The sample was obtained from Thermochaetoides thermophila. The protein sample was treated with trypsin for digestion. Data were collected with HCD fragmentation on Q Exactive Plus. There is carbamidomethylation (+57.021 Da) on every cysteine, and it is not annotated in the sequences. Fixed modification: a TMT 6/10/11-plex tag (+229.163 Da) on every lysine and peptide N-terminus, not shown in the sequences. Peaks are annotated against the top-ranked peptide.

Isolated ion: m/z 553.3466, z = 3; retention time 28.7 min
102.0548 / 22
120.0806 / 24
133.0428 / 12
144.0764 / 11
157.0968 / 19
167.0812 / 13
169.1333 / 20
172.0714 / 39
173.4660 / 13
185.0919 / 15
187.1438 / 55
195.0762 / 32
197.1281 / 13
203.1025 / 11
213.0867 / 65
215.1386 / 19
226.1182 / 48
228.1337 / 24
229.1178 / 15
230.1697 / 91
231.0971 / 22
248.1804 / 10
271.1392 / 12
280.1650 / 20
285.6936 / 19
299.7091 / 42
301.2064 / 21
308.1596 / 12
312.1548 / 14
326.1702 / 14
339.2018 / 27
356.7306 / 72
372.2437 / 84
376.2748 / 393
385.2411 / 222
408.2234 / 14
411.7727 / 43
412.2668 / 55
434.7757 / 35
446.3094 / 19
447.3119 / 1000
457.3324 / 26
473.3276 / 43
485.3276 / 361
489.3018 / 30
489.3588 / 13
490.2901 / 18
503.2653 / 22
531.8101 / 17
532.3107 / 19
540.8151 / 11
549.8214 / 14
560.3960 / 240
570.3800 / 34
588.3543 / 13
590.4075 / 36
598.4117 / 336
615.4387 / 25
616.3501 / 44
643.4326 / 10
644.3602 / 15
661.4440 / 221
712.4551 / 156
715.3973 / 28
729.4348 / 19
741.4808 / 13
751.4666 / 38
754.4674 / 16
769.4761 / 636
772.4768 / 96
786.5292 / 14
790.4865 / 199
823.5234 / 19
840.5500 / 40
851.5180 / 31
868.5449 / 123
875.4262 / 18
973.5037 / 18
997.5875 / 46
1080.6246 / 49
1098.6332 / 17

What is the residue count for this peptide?
It has 12 residues.

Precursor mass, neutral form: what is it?
Applying (m/z − 1.00728) × 3 yields 1657.018 Da.

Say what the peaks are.
mz,ion
376.2748,y1
447.3119,y2
560.3960,y3
661.4440,y4
790.4865,y5
301.2064,b1
372.2437,b2
485.3276,b3
598.4117,b4
712.4551,b5
769.4761,b6
868.5449,b7
997.5875,b8
1098.6332,b9
643.4326,y4-H2O
772.4768,y5-H2O
751.4666,b6-H2O
851.5180,b7-NH3
1080.6246,b9-H2O
457.3324,a3
741.4808,a6
840.5500,a7
144.0764,int(NG-CO)
157.0968,int(GV)
172.0714,int(NG)
187.1438,int(TL-CO)
197.1281,int(TL-H2O)
203.1025,int(ET-CO)
213.0867,int(ET-H2O)
215.1386,int(TL)
228.1337,int(LN)
229.1178,int(VE)
231.0971,int(ET)
271.1392,int(NGV)
102.0548,immonium E
230.1697,cleaved tag

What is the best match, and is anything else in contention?
1. AALLNGVETLAK (99%)
Likely co-fragmented peptide: EGSLLEDFNPPVNPPK/4 at m/z 553.56, with y2 473.3276, b3 503.2653, y3 570.3800, b4 616.3501, b5 729.4348, b7 973.5037